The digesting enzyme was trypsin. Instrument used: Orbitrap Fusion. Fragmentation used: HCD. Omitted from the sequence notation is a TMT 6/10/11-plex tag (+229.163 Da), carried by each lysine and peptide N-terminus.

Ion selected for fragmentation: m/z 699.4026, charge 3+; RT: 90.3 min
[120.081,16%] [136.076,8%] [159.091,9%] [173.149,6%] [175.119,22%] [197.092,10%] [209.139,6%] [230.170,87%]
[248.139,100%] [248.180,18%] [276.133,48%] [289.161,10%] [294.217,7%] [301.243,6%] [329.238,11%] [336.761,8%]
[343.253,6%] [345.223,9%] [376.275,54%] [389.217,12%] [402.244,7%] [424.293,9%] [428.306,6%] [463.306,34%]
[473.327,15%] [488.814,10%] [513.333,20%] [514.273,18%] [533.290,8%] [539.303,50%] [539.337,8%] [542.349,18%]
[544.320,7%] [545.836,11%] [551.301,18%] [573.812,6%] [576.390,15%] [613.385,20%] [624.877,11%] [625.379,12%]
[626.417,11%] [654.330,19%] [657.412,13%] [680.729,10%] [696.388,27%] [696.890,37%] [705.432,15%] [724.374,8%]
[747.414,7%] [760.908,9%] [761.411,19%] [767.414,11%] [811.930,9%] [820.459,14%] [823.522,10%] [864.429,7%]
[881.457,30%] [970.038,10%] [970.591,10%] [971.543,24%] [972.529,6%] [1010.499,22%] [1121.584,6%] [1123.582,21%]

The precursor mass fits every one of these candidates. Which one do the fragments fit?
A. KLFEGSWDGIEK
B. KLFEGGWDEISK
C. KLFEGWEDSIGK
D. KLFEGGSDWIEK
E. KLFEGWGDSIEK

KLFEGGWDEISK, listed as B. Compare the matched b and y ions: 4 for A, 11 for B, 4 for C, 5 for D and 7 for E.

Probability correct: 0.99
Fragment ions:
m/z 230.170: intact tag
m/z 376.275: y1
m/z 696.890: b8 2+ isotope
m/z 463.306: y2
m/z 696.388: b8 2+
m/z 120.081: imm F
m/z 705.432: y4
m/z 576.390: y3
m/z 820.459: y5
m/z 545.836: b6 2+
m/z 488.814: b4 2+
m/z 424.293: b3 2+
m/z 159.091: imm W
m/z 760.908: b9 2+
m/z 294.217: b1 2+